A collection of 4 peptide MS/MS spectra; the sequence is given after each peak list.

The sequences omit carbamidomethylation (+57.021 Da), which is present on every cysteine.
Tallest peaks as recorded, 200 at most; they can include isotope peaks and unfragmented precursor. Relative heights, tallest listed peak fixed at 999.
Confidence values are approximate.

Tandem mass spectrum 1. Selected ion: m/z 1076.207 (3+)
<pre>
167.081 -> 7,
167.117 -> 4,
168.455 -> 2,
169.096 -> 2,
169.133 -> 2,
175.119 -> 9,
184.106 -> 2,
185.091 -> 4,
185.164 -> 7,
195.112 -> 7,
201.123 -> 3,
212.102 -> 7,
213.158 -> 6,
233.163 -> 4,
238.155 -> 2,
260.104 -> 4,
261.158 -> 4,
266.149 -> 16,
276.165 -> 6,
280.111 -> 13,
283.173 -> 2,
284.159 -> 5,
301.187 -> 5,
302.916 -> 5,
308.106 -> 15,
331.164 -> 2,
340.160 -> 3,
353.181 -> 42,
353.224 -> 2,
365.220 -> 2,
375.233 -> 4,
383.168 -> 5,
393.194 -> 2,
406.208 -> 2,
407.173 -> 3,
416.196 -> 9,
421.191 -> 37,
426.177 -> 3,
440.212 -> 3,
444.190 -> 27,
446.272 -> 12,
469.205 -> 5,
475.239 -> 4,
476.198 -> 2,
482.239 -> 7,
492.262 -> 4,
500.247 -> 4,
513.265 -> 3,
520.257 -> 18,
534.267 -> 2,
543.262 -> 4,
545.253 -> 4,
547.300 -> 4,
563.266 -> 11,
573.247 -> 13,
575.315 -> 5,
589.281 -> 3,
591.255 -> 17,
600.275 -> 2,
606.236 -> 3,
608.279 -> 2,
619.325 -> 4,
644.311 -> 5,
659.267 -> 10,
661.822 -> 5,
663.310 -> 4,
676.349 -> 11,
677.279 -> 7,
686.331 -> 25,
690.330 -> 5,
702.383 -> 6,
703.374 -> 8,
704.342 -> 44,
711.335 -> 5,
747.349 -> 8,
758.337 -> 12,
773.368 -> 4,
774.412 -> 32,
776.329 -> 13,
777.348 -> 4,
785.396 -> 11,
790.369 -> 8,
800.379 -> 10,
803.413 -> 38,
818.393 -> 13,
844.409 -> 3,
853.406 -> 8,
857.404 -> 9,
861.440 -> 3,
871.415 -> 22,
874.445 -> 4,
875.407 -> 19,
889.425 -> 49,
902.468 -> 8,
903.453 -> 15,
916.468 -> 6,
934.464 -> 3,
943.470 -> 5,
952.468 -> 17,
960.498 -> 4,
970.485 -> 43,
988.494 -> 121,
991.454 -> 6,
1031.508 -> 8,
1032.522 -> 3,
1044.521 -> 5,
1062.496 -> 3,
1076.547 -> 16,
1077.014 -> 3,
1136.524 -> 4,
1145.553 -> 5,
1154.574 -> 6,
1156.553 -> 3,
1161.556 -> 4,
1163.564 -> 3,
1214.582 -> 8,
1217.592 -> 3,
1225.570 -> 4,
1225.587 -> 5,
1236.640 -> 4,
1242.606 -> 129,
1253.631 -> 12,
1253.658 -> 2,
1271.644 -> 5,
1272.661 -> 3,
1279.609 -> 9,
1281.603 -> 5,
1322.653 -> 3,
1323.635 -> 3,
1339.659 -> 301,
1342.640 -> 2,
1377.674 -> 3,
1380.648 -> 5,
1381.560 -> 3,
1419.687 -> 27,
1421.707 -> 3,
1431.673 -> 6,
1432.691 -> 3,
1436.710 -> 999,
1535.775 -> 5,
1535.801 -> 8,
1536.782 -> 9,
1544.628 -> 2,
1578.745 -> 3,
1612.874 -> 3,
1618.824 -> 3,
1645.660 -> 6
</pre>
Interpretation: VLSGSSSEAAVPSVCFLVPPPNQEAQEAVTR
Probability: 90%
Bonds covered: 22 of 30
Source protein: Plectin (LOC113834516, A0A8C2MMF7)
Precursor neutral mass: 3225.599 Da
Fragment assignments: 167.081 int. PS-H2O, 167.117 int. PP-CO, 175.119 y1, 184.106 int. PN-CO, 185.091 int. PS, 185.164 a2, 195.112 int. PP, 201.123 int. LS, 212.102 int. PN, 213.158 b2, 233.163 int. FL-CO, 260.104 int. VC, 261.158 int. FL, 266.149 int. VPS-H2O, 276.165 y2, 280.111 int. CF-CO, 284.159 int. VPS, 308.106 int. CF, 340.160 int. PNQ, 375.233 y3, 406.208 int. PPPN, 407.173 int. VCF, 421.191 int. CFL, 444.190 int. PSVC, 446.272 y4, 469.205 int. PNQE, 513.265 b6-H2O, 520.257 int. VCFL, 534.267 int. PPPNQ, 575.315 y5, 591.255 int. PSVCF, 661.822 y12-NH3^2, 663.310 int. PPPNQE, 703.374 y6, 704.342 int. PSVCFL, 747.349 b8, 774.412 y7, 800.379 b9-H2O, 818.393 b9, 871.415 b10-H2O, 889.425 b10, 903.453 y8, 960.498 a11, 970.485 b11-H2O, 988.494 b11, 1031.508 y9, 1145.553 y10, 1154.574 b13-H2O, 1225.587 y11-NH3, 1242.606 y11, 1253.631 b14-H2O, 1271.644 b14, 1339.659 y12, 1419.687 y13-NH3, 1431.673 b15, 1436.710 y13, 1535.775 y14, 1536.782 y14 13C, 1578.745 b16

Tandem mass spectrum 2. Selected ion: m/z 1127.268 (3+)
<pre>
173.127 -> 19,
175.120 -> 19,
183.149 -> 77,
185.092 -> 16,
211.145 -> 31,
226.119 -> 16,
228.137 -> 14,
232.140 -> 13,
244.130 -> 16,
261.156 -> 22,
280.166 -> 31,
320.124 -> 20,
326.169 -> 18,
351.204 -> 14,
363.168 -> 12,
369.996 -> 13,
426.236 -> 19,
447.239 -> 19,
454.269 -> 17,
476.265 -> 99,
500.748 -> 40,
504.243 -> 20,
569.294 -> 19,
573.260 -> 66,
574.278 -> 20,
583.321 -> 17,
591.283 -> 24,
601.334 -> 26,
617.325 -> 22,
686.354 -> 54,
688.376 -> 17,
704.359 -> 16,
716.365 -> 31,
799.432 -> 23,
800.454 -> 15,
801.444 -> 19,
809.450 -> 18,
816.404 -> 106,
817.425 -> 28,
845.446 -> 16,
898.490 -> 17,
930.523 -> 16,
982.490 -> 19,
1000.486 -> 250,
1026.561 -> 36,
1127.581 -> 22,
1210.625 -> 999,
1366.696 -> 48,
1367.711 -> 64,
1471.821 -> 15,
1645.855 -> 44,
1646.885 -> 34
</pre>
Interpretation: SIFGDALLIDPLDKFPLSAGVPLPSPQDLMGR
Probability: 90%
Bonds covered: 11 of 31
Precursor neutral mass: 3378.782 Da
Fragment assignments: 173.127 a2, 175.120 y1, 183.149 int. PL-CO, 185.092 int. PS, 211.145 int. PL, 226.119 int. PQ, 232.140 y2, 244.130 int. DK, 320.124 int. FGD, 326.169 int. IDP, 426.236 int. PLSAG, 454.269 int. PLDK, 476.265 y4, 500.748 y9^2, 573.260 b6-H2O, 591.283 b6, 601.334 int. PLDKF, 686.354 b7-H2O, 704.359 b7, 799.432 b8-H2O, 816.404 y7, 930.523 b9, 982.490 y9-H2O, 1000.486 y9, 1210.625 y11, 1366.696 y13, 1367.711 y13 13C, 1646.885 y31^2

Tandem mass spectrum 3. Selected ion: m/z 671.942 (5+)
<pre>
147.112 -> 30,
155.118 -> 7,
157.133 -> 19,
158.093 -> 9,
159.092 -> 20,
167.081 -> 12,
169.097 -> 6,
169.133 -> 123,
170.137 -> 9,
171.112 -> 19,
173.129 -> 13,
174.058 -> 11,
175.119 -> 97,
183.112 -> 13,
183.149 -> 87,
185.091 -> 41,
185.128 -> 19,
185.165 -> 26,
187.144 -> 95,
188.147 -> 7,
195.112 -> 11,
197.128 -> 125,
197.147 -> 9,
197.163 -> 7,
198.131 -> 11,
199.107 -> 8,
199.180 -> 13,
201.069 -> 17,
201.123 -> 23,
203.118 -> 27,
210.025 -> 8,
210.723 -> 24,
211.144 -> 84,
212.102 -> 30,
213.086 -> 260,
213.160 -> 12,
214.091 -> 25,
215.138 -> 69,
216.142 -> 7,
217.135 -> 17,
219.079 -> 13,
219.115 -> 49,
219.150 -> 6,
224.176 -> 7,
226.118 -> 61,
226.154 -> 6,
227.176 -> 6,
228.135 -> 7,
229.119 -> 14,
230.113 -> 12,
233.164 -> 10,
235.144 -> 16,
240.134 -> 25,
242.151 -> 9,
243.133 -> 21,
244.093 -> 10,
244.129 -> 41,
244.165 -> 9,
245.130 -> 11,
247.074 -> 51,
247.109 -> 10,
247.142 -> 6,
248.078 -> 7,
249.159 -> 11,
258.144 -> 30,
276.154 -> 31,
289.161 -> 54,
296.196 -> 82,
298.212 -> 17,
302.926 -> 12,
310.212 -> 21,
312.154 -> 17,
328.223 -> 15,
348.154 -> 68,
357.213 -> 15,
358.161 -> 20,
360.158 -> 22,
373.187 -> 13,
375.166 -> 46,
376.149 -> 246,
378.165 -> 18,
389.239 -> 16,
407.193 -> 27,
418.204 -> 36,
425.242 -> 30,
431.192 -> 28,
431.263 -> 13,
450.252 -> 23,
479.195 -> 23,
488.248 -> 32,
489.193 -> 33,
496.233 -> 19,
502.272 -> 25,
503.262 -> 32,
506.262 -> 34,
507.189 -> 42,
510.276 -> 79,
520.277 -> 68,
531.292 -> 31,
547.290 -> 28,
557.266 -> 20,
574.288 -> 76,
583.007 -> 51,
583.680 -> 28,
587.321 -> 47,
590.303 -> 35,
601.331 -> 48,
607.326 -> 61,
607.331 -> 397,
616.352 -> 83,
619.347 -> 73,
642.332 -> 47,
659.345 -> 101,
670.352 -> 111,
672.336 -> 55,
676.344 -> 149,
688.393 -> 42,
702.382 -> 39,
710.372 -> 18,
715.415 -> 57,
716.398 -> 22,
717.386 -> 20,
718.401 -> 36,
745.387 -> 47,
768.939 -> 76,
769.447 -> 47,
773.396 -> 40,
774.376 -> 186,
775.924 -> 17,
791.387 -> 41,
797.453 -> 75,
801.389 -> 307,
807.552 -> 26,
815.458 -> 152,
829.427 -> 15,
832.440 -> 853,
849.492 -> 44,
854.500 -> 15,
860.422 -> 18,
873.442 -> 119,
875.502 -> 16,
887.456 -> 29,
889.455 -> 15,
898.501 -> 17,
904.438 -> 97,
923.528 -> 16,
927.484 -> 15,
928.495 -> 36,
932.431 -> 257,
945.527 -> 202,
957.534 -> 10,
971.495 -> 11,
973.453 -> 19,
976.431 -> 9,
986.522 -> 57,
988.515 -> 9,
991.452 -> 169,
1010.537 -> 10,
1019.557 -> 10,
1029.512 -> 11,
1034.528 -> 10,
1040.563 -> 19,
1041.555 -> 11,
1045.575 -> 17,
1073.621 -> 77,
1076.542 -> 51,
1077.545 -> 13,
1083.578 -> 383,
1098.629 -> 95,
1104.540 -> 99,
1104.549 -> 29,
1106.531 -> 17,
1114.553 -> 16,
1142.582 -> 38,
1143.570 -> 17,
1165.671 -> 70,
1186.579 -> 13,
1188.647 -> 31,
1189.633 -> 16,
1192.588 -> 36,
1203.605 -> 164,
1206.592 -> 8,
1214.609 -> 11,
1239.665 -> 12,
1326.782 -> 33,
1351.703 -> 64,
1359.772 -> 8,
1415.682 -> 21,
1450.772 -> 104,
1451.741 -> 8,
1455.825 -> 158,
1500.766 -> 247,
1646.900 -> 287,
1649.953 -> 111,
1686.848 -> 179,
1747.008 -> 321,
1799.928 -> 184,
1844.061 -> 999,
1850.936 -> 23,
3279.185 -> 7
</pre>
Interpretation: MDLEKPNYIVPDYMPVVYDKLPQPPTHR
Probability: 99%
Bonds covered: 16 of 27
Precursor neutral mass: 3354.674 Da
Fragment assignments: 158.093 y1-NH3, 175.119 y1, 203.118 y5^3, 219.079 a2, 247.074 b2, 248.078 b2 13C, 296.196 int. PVV, 310.212 int. IVP, 312.154 int. VPD, 357.213 int. DKL, 358.161 int. DLE, 360.158 b3, 375.166 int. PNY, 376.149 int. PDY, 378.165 int. VYD, 407.193 int. YDK, 488.248 int. PNYI, 496.233 b8^2, 503.262 int. KPNY, 506.262 int. VYDK, 507.189 int. PDYM, 510.276 y4, 520.277 int. YDKL, 574.288 int. PVVYD, 587.321 int. PNYIV, 590.303 y5-NH3, 607.331 y5, 702.382 int. PVVYDK, 832.440 y7, 928.495 y8-NH3, 945.527 y8, 991.452 b8, 1073.621 y9, 1076.542 a9, 1077.545 a9 13C, 1104.540 b9, 1186.579 b10-NH3, 1188.647 y10, 1203.605 b10, 1351.703 y11, 1415.682 b12, 1450.772 y12, 1646.900 y14

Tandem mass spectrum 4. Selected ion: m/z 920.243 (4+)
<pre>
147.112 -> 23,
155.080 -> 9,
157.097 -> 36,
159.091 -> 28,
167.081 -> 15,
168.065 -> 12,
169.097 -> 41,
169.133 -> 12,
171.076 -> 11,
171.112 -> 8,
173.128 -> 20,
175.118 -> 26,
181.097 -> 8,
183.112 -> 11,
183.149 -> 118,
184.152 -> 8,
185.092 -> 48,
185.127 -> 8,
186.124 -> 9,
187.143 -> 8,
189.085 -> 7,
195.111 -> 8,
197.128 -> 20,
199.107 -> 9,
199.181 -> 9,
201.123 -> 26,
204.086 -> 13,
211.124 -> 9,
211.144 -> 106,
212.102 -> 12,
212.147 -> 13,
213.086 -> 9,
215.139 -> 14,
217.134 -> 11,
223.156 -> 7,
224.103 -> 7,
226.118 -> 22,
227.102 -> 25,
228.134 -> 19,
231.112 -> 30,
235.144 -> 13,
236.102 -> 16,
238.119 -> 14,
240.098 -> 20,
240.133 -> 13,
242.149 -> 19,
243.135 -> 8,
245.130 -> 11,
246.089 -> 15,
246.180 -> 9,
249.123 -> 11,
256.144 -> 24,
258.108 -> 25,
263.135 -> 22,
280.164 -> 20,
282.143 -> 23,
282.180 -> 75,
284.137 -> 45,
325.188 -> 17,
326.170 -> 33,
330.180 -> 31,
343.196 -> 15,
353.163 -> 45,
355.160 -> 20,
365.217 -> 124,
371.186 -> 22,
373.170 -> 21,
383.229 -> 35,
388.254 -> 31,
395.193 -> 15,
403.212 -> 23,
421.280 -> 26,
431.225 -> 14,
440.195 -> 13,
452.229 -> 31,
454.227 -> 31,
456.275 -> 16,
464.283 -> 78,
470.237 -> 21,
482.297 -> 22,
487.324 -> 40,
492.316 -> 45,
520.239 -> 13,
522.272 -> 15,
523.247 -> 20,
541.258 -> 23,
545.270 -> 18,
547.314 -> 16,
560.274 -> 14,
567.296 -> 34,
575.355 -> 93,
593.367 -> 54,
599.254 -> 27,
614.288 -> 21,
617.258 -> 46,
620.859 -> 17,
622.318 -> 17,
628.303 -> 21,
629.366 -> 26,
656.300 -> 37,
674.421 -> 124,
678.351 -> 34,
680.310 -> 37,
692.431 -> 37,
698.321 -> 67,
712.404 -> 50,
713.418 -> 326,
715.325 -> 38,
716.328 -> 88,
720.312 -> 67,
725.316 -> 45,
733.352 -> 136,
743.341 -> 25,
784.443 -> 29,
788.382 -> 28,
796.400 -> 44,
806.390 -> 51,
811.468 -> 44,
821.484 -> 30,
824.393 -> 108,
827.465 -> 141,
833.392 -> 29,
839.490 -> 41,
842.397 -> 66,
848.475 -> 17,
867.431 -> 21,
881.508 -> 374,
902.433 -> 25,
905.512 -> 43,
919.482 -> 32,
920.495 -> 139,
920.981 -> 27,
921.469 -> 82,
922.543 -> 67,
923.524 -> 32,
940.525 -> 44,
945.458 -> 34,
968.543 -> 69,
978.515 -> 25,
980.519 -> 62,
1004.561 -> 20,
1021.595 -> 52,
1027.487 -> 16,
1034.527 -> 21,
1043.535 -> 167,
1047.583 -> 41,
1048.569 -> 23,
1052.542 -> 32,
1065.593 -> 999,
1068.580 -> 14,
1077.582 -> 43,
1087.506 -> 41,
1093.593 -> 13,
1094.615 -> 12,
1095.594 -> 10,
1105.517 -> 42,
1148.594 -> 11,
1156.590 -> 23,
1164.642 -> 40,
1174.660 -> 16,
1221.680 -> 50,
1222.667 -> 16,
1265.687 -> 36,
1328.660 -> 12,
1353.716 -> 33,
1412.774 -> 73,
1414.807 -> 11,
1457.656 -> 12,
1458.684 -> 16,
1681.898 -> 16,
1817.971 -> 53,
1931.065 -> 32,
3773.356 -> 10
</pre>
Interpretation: TSSLMNVPSTSPWSVPLPLATVFTVPSPAPEVQLK
Probability: 90%
Bonds covered: 12 of 34
Precursor neutral mass: 3676.943 Da
Fragment assignments: 147.112 y1, 157.097 int. PS-CO, 159.091 imm. W, 167.081 int. PS-H2O, 169.097 int. PA, 169.133 int. VP-CO, 171.076 b2-H2O, 173.128 int. SL-CO, 183.112 int. SL-H2O, 183.149 int. PL-CO, 184.152 int. PL-CO 13C, 185.092 int. PS, 185.127 int. LA, 189.085 b2, 197.128 int. VP, 199.107 int. PE-CO, 201.123 int. SL, 211.144 int. PL, 212.147 int. PL 13C, 227.102 int. PE, 228.134 int. VQ, 231.112 int. FT-H2O, 242.149 int. QL, 245.130 int. LM, 246.089 int. MN, 249.123 int. FT, 256.144 int. PW-CO, 258.108 b3-H2O, 282.143 int. PSP, 282.180 int. PLA, 284.137 int. PW, 326.170 int. PEV, 373.170 int. PSTS, 383.229 int. PLAT, 388.254 y3, 395.193 int. PAPE, 421.280 int. PLPL, 454.227 int. PEVQ, 470.237 int. PWSV, 482.297 int. PLATV, 487.324 y4, 492.316 int. PLPLA, 520.239 b5, 593.367 int. PLPLAT, 617.258 b6-NH3, 622.318 int. PAPEVQ, 629.366 int. PLATVF, 656.300 int. PSTSPW, 713.418 y6, 716.328 b7-NH3, 733.352 b7, 881.508 y8, 968.543 y9, 1047.583 y10-H2O, 1048.569 y10-NH3, 1065.593 y10, 1087.506 b11-H2O, 1105.517 b11, 1412.774 y13, 1457.656 b14-H2O

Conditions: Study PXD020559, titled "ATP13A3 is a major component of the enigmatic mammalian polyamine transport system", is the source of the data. Material from Cricetulus griseus was analysed. The study asks why mutant Chinese hamster ovary cells (CHO-MG) take up less polyamine and resist the polyamine synthesis inhibitor MGBG. Label-free membrane proteomics compared four biological replicates each of wild-type CHO and CHO-MG cells, alongside genome sequencing and knockdown or complementation of ATP13A3. The sample was digested using trypsin. Analysis was carried out on Q Exactive HF. Multiply charged fragments may be listed at their singly charged m/z, since the data were charge-deconvoluted.